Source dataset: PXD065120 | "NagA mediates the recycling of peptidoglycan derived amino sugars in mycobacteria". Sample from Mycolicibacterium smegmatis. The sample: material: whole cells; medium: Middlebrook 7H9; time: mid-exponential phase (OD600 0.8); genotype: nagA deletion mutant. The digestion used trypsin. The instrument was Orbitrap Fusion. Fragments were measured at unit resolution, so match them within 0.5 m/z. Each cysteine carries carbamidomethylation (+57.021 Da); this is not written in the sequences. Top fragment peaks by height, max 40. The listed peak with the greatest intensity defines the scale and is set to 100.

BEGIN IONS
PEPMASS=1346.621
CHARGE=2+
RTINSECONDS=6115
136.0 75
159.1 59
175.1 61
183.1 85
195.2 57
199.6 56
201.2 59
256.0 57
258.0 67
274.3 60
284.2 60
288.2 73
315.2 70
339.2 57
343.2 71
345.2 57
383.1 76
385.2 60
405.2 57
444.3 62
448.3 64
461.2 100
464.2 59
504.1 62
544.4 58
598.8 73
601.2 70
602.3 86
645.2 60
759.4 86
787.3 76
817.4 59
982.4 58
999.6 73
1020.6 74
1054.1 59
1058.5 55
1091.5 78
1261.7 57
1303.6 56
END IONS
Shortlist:
1. ADSMVNWCPGLGTVLANEEVTSEGR	0.90
Explained intensity: 22%
Bond coverage: 8 of 24
Source protein: Leucine--tRNA ligase (leuS, A0R7H5)
Observed mass: 2691.227 Da
Residues whose order the peaks leave open: A1-S3, N6-T13, V14-L15, N17-T21, S22-G24
Marked peaks:
- y1+, 175.1
- y4+, 448.3
- y9+, 1020.6
- y10+, 1091.5
- y12+, 1303.6
- b3+, 274.3
- b4+, 405.2
- b5+, 504.1
- b7-NH3+, 787.3